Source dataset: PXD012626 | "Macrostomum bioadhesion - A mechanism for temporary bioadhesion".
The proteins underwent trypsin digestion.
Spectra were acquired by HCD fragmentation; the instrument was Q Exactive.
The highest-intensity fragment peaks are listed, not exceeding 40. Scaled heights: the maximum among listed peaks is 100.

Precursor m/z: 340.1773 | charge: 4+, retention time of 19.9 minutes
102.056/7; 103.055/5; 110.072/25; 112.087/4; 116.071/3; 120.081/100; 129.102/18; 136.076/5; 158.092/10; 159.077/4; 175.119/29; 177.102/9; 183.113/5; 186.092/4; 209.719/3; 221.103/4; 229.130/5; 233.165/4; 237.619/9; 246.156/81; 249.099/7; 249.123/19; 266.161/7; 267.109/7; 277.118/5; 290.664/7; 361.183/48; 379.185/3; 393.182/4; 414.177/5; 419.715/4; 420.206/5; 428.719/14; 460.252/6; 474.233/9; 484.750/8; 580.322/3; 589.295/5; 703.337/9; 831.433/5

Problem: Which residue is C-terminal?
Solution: That is arginine (R).

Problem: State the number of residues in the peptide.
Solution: The peptide is 11 residues long.

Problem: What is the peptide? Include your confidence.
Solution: IFEHKNEVDAR 99%

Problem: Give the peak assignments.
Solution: 102.06 = imm(E); 110.07 = imm(H); 112.09 = imm(R-17); 120.08 = imm(F); 158.09 = y1-17; 175.12 = y1; 229.13 = y2-17; 233.17 = a2; 246.16 = y2; 249.10 = EH-18 internal; 249.12 = FE-28 internal; 266.16 = HK internal; 267.11 = EH internal; 277.12 = FE internal; 361.18 = y3; 414.18 = FEH internal; 460.25 = y4; 484.75 = y8^2; 589.30 = y5; 703.34 = y6; 831.43 = y7

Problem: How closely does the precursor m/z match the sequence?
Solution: The calculated value is m/z 340.1769, and the resulting error is +1.1 ppm.